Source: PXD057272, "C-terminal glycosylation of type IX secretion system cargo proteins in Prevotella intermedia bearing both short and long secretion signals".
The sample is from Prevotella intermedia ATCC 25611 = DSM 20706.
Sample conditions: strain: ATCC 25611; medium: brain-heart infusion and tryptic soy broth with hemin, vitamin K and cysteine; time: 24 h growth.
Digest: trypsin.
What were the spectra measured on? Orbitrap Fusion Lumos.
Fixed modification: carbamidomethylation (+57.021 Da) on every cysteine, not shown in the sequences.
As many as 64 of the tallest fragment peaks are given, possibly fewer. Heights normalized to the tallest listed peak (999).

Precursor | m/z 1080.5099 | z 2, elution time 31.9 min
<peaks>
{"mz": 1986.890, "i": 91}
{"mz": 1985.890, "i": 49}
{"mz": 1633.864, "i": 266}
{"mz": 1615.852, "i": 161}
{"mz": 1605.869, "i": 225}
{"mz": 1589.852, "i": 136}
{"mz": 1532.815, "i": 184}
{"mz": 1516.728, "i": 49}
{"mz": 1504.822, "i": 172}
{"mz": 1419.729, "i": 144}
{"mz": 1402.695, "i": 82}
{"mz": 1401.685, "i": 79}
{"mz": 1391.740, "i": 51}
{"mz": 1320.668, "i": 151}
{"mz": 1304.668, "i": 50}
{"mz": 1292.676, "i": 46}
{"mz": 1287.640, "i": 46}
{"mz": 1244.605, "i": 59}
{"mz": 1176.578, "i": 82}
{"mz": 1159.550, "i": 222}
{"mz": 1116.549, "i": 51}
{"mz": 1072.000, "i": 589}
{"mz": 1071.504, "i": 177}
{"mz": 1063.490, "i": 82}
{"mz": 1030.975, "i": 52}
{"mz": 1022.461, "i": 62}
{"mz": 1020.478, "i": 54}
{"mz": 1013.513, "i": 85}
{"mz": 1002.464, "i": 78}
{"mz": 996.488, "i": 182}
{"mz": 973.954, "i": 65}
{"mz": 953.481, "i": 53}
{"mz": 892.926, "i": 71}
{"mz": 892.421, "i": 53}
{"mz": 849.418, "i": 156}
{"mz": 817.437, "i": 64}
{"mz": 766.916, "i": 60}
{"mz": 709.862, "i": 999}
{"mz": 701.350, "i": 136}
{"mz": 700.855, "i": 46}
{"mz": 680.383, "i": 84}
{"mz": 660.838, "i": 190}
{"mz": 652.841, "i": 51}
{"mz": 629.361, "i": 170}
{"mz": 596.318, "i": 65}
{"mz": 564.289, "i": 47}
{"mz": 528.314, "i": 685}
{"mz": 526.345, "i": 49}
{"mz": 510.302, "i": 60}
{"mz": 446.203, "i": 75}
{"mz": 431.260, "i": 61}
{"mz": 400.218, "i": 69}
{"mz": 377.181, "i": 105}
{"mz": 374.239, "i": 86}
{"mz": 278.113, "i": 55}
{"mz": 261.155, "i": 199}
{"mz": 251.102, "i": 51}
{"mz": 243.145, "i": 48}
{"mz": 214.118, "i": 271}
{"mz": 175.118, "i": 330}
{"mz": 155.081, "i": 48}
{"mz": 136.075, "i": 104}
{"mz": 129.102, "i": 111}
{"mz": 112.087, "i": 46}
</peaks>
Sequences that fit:
1. VNYSYDNKYFGEVSYRR (99%)
Chemical formula: C98H138N26O30
Calculated monoisotopic mass: 2159.0072 Da
Intensity explained: 55%
Backbone bonds with an ion: 9 of 16
Precursor neutral mass: 2159.005 Da
Residues the ladder does not order: S4-D6, F10-E12, V13-R16
Fragment ions:
709.86  y11++
1072.00  p-NH3++
175.12  y1+
214.12  b2+
1159.55  y9-NH3+
996.49  y8-NH3+
1071.50  p-H2O++
849.42  y7-NH3+
701.35  y11-NH3++
377.18  b3+
136.08  imm. Y
1986.89  b16+ isotope
1013.51  y8+
680.38  y5+
1402.70  y11-NH3+ isotope
1176.58  y9+
1401.69  y11-NH3+
446.20  b4-H2O+
892.93  y14++ isotope
973.95  y15++
1022.46  y16-NH3++
278.11  internal-NY
892.42  y14++
1030.98  y16++
652.84  y10++
251.10  internal-YS
1304.67  y10+
1985.89  b16+
1516.73  y12-NH3+
243.15  internal-NK
564.29  y4-NH3+
700.86  y11-H2O++
112.09  imm. R-NH3
1287.64  y10-NH3+
Another precursor seems to contribute: KLQRPYNYQEVITPGIGGK, charge 2, m/z 1081.09; its peaks: y3+ 261.16, y4+ 374.24, y5+ 431.26, b4+ 526.35, y6+ 528.31, y7+ 629.36, b10+ 1320.67, b11+ 1419.73, b12+ 1532.82, b13+ 1633.86